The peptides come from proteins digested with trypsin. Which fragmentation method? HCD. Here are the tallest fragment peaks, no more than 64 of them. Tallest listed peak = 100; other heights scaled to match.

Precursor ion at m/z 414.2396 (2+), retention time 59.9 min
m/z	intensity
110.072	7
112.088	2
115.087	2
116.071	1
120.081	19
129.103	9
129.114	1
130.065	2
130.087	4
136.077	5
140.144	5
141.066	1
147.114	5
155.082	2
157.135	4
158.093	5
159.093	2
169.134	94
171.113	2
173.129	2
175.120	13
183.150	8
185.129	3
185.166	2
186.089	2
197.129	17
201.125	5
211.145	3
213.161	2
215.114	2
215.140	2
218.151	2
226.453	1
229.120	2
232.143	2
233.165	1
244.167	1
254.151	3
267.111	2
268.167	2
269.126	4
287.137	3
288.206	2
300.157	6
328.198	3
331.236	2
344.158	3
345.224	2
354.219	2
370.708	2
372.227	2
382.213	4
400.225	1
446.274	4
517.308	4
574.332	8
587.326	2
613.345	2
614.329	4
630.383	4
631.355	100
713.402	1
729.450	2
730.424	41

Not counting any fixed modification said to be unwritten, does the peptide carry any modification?
No, there is none to report.

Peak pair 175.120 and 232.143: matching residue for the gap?
The spacing comes out at 57.023. That corresponds to glycine (G), residue mass 57.021.

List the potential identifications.
PVGGATLGR
How sure: 0.99

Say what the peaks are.
Imm-R-NH3	112.088
Imm-R	129.114
y1-NH3	158.093
a2	169.134
internal-LG	171.113
y1	175.120
internal-GGA	186.089
b2	197.129
y2-NH3	215.114
internal-TL	215.140
y2	232.143
b3	254.151
internal-GGAT	287.137
y3-NH3	328.198
y3	345.224
b5	382.213
y4	446.274
y5	517.308
y6	574.332
y7-H2O	613.345
y7-NH3	614.329
y7	631.355
y8-NH3	713.402
y8	730.424